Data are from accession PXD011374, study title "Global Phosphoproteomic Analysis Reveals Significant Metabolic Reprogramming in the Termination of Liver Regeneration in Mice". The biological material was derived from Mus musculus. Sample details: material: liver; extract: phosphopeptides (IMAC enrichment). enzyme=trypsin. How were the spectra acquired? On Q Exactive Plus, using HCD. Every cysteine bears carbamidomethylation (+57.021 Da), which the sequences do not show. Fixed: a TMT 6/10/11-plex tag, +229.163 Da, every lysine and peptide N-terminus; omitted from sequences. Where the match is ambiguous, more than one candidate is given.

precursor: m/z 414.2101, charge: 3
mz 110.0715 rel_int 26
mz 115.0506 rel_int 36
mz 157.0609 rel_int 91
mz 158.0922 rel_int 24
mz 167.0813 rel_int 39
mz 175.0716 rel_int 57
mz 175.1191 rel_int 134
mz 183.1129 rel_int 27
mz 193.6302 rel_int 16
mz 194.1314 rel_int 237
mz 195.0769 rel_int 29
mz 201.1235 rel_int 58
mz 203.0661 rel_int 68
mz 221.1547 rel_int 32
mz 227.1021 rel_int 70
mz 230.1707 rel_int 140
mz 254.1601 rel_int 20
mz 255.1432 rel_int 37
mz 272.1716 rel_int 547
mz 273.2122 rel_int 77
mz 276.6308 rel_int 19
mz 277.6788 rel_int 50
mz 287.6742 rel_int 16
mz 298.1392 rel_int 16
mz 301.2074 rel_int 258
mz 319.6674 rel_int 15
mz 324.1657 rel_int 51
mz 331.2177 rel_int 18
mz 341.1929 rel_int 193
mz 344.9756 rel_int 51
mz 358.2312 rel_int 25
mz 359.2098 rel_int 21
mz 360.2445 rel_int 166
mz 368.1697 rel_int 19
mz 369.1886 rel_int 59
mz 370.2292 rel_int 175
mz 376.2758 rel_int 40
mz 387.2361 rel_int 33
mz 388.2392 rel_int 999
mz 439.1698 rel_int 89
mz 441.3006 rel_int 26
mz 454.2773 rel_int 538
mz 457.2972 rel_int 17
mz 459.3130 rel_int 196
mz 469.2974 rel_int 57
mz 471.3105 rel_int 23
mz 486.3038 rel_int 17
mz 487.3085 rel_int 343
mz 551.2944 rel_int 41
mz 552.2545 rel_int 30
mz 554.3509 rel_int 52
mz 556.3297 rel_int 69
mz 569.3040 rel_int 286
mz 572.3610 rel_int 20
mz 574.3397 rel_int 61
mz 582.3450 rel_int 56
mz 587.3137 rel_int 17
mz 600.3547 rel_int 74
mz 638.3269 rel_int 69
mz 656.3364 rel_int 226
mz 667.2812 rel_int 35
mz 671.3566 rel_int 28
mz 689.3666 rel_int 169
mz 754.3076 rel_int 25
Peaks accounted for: 175.1191 is y_1+; 272.1716 is y_2+; 439.1698 is y_3+; 552.2545 is y_4+; 276.6308 is y_4++; 667.2812 is y_5+; 754.3076 is y_6+; 301.2074 is b_1+; 388.2392 is b_2+; 487.3085 is b_3+; 574.3397 is b_4+; 689.3666 is b_5+; 158.0922 is y_1-NH3+; 254.1601 is y_2-H2O+; 255.1432 is y_2-NH3+; 341.1929 is y_3-H3PO4+; 454.2773 is y_4-H3PO4+; 569.3040 is y_5-H3PO4+; 656.3364 is y_6-H3PO4+; 370.2292 is b_2-H2O+; 469.2974 is b_3-H2O+; 556.3297 is b_4-H2O+; 671.3566 is b_5-H2O+; 273.2122 is a_1+; 360.2445 is a_2+; 459.3130 is a_3+; 175.0716 is int. SD-CO; 203.0661 is int. SD; 230.1707 is tag ion
Best match: ASVSDLS(+79.97)PR 0.99
Chemical formula: C46[13C]4H87N13[15N]O20P
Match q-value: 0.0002
Observed mass: 1239.608 Da